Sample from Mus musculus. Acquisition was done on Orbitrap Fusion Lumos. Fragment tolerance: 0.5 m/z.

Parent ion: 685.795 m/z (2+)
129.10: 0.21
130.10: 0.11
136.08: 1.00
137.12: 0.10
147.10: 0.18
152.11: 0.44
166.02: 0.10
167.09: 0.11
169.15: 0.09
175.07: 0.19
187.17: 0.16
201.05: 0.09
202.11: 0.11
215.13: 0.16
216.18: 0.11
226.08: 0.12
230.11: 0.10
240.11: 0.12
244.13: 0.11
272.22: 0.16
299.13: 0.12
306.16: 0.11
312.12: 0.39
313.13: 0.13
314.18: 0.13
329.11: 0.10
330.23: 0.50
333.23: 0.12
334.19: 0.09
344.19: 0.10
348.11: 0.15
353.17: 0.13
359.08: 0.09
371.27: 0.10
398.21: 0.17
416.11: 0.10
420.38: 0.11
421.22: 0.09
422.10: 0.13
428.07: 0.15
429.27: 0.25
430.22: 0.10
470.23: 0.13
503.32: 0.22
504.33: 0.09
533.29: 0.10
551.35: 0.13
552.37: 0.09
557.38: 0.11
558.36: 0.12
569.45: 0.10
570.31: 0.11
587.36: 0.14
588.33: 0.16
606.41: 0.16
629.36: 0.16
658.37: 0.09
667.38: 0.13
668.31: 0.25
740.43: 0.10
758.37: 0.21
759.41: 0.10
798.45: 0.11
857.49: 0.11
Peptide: VDNSVEAEVNS[Phospho]K [firm, 99%]
Calculated mass: 1369.5763 Da | Backbone bonds with an ion: 5 of 11 | Residues whose order the peaks leave open: V1-D2, V5-V9, N10-S11
Peak labels:
- 129.10: y1-H2O
- 147.10: y1
- 187.17: a2
- 215.13: b2
- 312.12: b3-NH3
- 329.11: b3
- 330.23: y3-H3PO4
- 398.21: b4-H2O
- 416.11: b4
- 428.07: y3
- 558.36: y5-H3PO4
- 629.36: y6-H3PO4
- 758.37: y7-H3PO4
- 759.41: y7-H3PO4 isotope
- 857.49: y8-H3PO4